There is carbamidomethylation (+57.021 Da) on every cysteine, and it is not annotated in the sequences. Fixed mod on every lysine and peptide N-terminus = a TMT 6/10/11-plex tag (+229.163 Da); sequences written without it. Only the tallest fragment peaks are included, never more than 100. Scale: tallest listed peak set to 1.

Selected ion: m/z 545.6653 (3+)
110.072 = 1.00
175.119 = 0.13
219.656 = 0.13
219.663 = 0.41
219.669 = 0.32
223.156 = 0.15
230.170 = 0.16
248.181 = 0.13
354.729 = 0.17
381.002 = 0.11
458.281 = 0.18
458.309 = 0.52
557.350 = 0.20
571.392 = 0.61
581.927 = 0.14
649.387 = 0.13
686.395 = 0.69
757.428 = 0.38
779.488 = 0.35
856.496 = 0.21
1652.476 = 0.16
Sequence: DLVEAVAHILGIR
Match probability: 0.99
PTMs: only the fixed ones | Chemical formula: C71[13C]4H128N19[15N]O20 | Theoretical neutral mass: 1633.9718 Da | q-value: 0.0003 | Neutral mass: 1633.974 Da
Peak assignments: imm. H (110.072) | y1 (175.119) | whole tag (230.170) | y6²⁺ (354.729) | b2 (458.281) | y4 (458.309) | b3 (557.350) | y5 (571.392) | b4 (686.395) | b5 (757.428) | y7 (779.488) | b6 (856.496)

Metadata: The origin of the sample is Homo sapiens. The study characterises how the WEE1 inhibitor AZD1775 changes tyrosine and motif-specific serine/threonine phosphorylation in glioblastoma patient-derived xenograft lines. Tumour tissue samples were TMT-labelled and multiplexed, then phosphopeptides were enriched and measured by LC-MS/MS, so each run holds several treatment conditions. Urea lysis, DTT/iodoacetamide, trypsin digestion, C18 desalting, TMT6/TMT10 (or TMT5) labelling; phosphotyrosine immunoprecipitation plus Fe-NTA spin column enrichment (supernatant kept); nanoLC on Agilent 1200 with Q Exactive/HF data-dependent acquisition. Enzyme: trypsin. Fragmentation: HCD.